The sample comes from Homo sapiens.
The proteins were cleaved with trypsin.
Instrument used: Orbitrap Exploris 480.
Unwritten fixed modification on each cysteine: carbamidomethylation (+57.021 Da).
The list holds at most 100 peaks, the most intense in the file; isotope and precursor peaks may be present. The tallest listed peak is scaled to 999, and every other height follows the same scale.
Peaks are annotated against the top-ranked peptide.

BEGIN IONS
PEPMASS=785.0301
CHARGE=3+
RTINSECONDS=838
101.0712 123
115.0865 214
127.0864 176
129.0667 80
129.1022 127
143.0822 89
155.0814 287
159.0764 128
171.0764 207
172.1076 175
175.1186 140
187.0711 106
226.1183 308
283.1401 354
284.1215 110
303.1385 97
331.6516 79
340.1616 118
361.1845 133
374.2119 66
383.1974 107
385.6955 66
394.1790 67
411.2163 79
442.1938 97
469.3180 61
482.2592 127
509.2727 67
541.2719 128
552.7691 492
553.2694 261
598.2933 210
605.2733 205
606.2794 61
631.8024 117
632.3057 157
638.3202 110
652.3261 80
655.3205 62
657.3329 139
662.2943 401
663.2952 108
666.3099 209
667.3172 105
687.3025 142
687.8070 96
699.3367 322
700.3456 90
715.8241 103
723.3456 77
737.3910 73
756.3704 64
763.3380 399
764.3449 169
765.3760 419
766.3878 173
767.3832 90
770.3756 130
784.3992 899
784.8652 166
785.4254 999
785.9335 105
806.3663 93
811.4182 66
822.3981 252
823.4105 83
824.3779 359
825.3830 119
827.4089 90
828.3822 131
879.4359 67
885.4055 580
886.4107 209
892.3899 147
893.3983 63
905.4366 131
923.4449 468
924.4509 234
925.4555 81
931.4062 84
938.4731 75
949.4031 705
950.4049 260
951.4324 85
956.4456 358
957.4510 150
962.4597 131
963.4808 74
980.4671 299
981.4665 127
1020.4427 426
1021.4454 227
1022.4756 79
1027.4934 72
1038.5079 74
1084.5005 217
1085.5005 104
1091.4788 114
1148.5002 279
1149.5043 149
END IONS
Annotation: 101.07 imm. Q; 159.08 b2; 175.12 y1; 283.14 internal GPQ; 284.12 internal GP(+15.99)P(+15.99); 303.14 y5++; 331.65 y6++; 340.16 internal GPQG; 361.18 y3; 442.19 b5; 482.26 internal P(+15.99)P(+15.99)GVV; 541.27 y5-CH4SO; 598.29 y6-CH4SO; 605.27 y5; 606.28 y5 iso1; 662.29 y6; 663.30 y6 iso1; 687.30 y14++; 687.81 y14++ iso1; 715.82 y15++; 763.34 y7; 764.34 y7 iso1; 806.37 b9-H2O; 824.38 b9; 825.38 b9 iso1; 828.38 y8-CH4SO; 885.41 y9-CH4SO; 886.41 y9-CH4SO iso1; 892.39 y8; 893.40 y8 iso1; 905.44 b10-H2O; 923.44 b10; 924.45 y20-CH4SO++; 931.41 y9-H2O; 949.40 y9; 950.40 y9 iso1; 956.45 y20++; 962.46 b11-H2O; 980.47 b11; 981.47 b11 iso1; 1020.44 y10; 1021.45 y10 iso1; 1084.50 y12-CH4SO; 1085.50 y12-CH4SO iso1; 1091.48 y11; 1148.50 y12; 1149.50 y12 iso1
First choice: TGP(+15.99)P(+15.99)GP(+15.99)P(+15.99)GVVGPQGAAGETGPM(+15.99)GER
Confidence: 50%
Next best: TGP(+15.99)P(+15.99)GP(+15.99)P(+15.99)GVVGPQGAAGETGP(+15.99)MGER, 20%; other, 30%
Neutral mass: 2352.068 Da